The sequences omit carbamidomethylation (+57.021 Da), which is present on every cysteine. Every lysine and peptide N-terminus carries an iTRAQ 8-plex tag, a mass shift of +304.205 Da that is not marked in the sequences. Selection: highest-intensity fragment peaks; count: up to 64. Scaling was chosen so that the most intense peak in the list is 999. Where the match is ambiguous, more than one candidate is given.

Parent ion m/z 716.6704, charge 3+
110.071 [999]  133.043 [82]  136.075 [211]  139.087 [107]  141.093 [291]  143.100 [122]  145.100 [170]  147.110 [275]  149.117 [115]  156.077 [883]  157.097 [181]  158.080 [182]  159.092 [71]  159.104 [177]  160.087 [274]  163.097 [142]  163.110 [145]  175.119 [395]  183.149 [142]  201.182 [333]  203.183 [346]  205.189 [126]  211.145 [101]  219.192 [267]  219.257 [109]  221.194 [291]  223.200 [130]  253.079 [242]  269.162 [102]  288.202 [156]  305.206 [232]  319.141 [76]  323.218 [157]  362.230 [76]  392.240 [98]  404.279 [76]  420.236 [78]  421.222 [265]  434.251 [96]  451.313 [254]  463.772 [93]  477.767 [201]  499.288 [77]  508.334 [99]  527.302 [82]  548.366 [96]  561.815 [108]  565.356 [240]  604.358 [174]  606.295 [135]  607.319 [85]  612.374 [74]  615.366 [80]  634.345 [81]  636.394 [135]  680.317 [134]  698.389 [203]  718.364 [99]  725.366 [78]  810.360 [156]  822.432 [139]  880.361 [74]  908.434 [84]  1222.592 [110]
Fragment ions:
mz,ion
156.08,y1
269.16,y2
392.24,b1
634.35,b4
822.43,b6
1222.59,b10
680.32,b11++
810.36,b13++
725.37,y6-CH4SO
718.36,b5-NH3
110.07,Imm-H
Top hit: SQGGTSLDDGHMELM(+15.99)LH
ID confidence: 70%
Competing matches: SQGGTSLDDGHM(+15.99)ELMLH (confidence 30%)
Neutral mass: 2146.989 Da

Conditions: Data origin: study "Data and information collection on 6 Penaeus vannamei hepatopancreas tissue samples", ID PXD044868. The sample derives from Penaeus vannamei. Conditions of this sample: material: hepatopancreas; treatment: white spot syndrome virus infection; time: 12 h post infection. Digestion: trypsin. Spectrometer: Q Exactive HF.